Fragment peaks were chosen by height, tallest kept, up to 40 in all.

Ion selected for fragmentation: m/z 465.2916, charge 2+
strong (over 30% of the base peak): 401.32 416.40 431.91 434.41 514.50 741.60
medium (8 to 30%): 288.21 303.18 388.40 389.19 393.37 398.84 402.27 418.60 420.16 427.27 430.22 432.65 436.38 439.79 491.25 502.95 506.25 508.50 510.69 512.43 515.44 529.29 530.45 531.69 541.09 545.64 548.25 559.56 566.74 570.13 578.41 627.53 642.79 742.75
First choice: TSNILILR
Assignment confidence: 99%
PTMs: none; Molecular formula: C41H76N12O12; Precursor error: -2.1 ppm; Share of listed intensity explained: 45%; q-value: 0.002; Specificity: one end was not made by the enzyme; Stretches of unproven order: T1-S2, L7-R8
Interpreted peaks:
- y4, 514.50
- y3, 401.32
- y6, 741.60
- b4, 416.40
- y4 13C, 515.44
- y5, 627.53
- b5, 529.29
- y2, 288.21
- y6 13C, 742.75
- b5-NH3, 512.43
- b3, 303.18
- y3 13C, 402.27

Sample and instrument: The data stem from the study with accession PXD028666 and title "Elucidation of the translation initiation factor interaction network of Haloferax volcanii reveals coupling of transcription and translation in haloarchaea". Sampled organism(s): Haloferax volcanii. Recorded for this sample: material: cytoplasmic extract, nickel affinity eluate; extract: His6-tag co-affinity isolation, tryptic digest. Digest: trypsin. The fragmentation method was CID, and the measurements were made on LTQ Orbitrap Velos. Expect fragment mass errors of up to 0.5 m/z.